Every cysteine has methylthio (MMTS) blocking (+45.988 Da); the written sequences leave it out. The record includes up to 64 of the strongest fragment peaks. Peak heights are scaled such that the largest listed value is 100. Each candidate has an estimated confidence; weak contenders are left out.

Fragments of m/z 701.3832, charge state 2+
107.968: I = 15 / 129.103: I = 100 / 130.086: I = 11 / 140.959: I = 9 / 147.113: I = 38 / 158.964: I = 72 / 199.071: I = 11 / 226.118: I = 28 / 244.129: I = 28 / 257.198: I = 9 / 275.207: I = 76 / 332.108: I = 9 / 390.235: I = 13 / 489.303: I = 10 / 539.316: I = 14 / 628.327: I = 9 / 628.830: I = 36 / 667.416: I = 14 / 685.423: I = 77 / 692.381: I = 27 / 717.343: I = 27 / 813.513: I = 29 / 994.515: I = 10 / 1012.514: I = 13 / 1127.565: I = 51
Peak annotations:
- 129.103: y1-H2O
- 130.086: y1-NH3
- 147.113: y1
- 199.071: b2-H2O
- 244.129: internal DK
- 257.198: y2-H2O
- 275.207: y2
- 332.108: internal SED
- 390.235: y3
- 489.303: y4
- 539.316: internal PVVDK
- 628.327: b11++
- 667.416: y6-H2O
- 685.423: y6
- 692.381: parent-H2O++
- 717.343: b6
- 813.513: y7
- 994.515: b9-H2O
- 1012.514: b9
- 1127.565: b10
Top candidate: [Acetyl]-SSEDKKPVVDKK
Conf.: 0.99
Formula: C60H104N16O22; Theoretical neutral mass: 1400.7511 Da; Precursor error: +0.5 ppm; Explained intensity: 78%; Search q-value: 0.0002

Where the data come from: This one is from Saccharomyces cerevisiae. Experimental condition: material: whole cell lysate, affinity pulldown eluate; medium: YPD; time: mid-exponential phase. Digestion enzyme: trypsin. Note that the instrument was Q Exactive.